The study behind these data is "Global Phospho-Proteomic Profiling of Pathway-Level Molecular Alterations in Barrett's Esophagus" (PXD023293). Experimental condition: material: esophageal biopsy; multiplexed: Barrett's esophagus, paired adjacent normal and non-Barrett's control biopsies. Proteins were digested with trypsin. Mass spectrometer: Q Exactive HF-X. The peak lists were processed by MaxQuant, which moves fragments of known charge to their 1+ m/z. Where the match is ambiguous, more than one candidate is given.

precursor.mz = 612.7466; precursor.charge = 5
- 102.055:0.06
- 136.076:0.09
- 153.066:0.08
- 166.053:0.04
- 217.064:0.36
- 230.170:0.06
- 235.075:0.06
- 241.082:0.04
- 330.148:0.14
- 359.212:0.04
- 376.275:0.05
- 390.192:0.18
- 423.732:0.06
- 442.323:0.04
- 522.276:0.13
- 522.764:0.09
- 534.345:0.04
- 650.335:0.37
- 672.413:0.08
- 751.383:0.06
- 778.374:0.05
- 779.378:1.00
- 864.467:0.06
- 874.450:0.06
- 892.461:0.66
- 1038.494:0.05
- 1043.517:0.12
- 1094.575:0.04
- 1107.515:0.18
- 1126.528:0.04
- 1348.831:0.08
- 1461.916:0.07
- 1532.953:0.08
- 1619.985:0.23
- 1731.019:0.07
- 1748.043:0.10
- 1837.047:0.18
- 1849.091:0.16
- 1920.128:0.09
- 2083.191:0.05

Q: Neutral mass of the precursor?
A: Using (m/z − 1.00728) × 5, the mass is 3058.697 Da.

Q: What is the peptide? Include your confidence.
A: [TMT6plex]-LVTEM[Oxidation]GTYATQSALSSSRPTK[TMT6plex]K[TMT6plex], 0.99

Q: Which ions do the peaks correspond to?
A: imm(E) at 102.055 | imm(Y) at 136.076 | cleaved tag at 230.170 | y1 at 376.275 | b2 at 442.323 | b4 at 672.413 | y8 at 1348.831 | y9 at 1461.916 | y10 at 1532.953 | y11 at 1619.985 | y12-17 at 1731.019 | y12 at 1748.043 | y13 at 1849.091 | y14 at 1920.128 | y15 at 2083.191

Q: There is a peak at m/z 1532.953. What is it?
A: m/z 1532.953 is identified as y10, representing the last 10 residues (ALSSSRPTKK), charge 1+.

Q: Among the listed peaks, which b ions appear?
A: b2 and b4.

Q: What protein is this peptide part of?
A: Coatomer subunit beta (COPB1, P53618), residues 514 to 535.

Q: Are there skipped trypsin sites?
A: 1 missed: after K21.